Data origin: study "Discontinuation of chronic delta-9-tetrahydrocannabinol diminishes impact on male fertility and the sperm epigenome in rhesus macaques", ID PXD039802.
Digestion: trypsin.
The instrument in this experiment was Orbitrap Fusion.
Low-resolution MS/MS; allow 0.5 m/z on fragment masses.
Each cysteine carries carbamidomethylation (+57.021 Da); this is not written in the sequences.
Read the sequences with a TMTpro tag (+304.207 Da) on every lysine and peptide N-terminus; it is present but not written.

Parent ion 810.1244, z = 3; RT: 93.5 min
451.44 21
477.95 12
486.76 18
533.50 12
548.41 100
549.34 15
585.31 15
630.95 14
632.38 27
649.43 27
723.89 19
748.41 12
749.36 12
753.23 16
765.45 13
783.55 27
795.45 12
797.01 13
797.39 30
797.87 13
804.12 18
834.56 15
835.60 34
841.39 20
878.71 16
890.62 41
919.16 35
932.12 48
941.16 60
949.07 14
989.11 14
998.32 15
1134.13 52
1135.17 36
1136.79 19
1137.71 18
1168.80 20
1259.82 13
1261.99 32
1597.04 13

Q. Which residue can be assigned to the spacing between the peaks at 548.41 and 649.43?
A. A residue mass of 101.05, that of threonine (T), matches the observed gap of 101.02.

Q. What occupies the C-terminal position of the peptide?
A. K, that is, lysine.

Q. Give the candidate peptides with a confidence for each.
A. EVWNVSQLPVHWTPK - 99%

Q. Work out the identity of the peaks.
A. y1 (451.44); y5^2 (486.76); b2 (533.50); y2 (548.41); y2 iso1 (549.34); y7^2 (585.31); b8^2 (630.95); y3-17 or y8-18^2 (632.38); y3 (649.43); b11^2 (797.39); y4 (835.60); b12^2 (890.62); b13-18^2 (932.12); b13^2 (941.16); y14^2 (998.32); y7 (1168.80)

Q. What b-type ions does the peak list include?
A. b2, b8, b11, b12 and b13.

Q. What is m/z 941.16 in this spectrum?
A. The peak at m/z 941.16 is the ion b13^2, which here means the first 13 residues (EVWNVSQLPVHWT), charge 2+.